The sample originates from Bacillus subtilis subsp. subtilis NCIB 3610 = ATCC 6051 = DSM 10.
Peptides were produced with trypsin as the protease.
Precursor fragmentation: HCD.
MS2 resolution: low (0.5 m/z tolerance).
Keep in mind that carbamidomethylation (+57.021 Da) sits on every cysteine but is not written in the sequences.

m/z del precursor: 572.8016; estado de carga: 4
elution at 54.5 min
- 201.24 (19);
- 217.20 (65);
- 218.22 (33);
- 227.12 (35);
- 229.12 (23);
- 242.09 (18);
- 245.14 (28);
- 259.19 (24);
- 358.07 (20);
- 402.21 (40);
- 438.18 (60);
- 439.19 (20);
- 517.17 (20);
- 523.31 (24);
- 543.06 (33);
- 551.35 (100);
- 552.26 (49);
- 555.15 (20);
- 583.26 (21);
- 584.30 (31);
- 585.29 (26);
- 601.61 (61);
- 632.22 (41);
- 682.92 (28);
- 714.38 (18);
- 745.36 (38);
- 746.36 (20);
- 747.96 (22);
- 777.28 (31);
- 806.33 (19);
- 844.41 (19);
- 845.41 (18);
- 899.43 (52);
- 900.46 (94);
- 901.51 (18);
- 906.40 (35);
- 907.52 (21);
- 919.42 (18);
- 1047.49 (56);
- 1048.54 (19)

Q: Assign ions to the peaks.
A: 402.21 y3 +VRK | 517.17 y4 +D | 259.19 y4^2 | 632.22 y5 +D | 745.36 y6 +I | 844.41 y7 +V | 601.61 y10^2 +VEE | 682.92 y11^2 +Y | 229.12 b4^2 | 438.18 b4-H2O | 777.28 b7-H2O | 906.40 b8-H2O | 551.35 b5-H2O or y9^2 | 746.36 y6 iso1 | 907.52 b8-H2O iso1

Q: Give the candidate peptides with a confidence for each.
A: EGIRIPEEYVEEVIDDVRK
How sure: almost certain

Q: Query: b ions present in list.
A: b4.

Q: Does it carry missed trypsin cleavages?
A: 2; cleavage was missed after R4 and R18.